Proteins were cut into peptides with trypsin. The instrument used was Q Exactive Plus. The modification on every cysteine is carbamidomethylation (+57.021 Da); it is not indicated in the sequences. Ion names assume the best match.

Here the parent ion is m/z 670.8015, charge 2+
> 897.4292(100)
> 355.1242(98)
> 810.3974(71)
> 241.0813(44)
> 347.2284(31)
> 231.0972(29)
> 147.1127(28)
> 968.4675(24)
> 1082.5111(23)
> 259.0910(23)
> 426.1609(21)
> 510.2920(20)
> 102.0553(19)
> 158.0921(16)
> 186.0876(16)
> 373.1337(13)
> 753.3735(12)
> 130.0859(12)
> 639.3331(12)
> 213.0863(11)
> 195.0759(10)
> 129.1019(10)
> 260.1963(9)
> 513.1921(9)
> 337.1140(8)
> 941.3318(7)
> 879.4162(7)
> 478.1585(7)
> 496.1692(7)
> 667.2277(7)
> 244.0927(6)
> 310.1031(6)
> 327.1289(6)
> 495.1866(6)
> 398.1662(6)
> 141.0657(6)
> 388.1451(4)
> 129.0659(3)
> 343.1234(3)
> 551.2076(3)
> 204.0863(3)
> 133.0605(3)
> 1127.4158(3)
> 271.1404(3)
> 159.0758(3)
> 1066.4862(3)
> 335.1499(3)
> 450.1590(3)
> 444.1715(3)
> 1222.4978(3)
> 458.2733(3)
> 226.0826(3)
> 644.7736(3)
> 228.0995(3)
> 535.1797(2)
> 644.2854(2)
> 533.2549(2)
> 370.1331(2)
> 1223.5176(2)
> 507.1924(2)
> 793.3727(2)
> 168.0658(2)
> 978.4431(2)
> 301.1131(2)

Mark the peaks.
102.06 is a1 | 129.10 is y1-H2O | 130.09 is y1-NH3 | 141.07 is AS-H2O internal | 147.11 is y1 | 158.09 is NA-CO internal | 159.08 is AS internal | 186.09 is NA internal | 226.08 is EN-H2O internal | 231.10 is a2 | 241.08 is b2-H2O | 244.09 is EN internal | 259.09 is b2 | 260.20 is y2 | 301.11 is GNE internal | 347.23 is y3 | 355.12 is b3-H2O | 373.13 is b3 | 388.15 is SGNE internal | 426.16 is b4-H2O | 444.17 is b4 | 510.29 is y4 | 513.19 is b5-H2O | 639.33 is y5 | 753.37 is y6 | 793.37 is y7-NH3 | 810.40 is y7 | 879.42 is y8-H2O | 897.43 is y8 | 968.47 is y9 | 1082.51 is y10

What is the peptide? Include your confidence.
EENASGNEYSIK (99%)